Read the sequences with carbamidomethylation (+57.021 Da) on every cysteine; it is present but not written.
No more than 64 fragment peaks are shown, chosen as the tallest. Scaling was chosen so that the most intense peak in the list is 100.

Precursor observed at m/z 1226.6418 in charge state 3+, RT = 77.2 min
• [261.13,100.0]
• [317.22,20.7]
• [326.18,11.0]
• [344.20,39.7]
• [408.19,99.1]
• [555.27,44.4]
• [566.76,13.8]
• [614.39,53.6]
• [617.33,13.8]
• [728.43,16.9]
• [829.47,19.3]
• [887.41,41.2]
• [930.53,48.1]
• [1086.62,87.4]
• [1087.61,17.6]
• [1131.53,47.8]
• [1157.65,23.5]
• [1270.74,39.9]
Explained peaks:
261.13 → b2
317.22 → y3
344.20 → b3-CH4SO
408.19 → b3
555.27 → b4
614.39 → y6
728.43 → y7
829.47 → y8
930.53 → y9
1086.62 → y11
1157.65 → y12
1270.74 → y13
Peptide candidates: {"M(ox)LFFVDTANIDEIREANELGILAGVTTNPSLVAK": "90%"}
Error: +0.4 ppm
Explained intensity: 80%
Bond coverage: 11 of 33
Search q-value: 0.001
Source protein: Transaldolase (tal, P19669)
Organism: Bacillus subtilis
Neutral mass: 3676.904 Da

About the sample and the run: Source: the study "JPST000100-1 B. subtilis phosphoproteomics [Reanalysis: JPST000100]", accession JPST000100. The sample was prepared from Bacillus subtilis. The sample: extract: phosphopeptide enrichment. The digestion used trypsin. Mass spectrometer: TripleTOF 5600.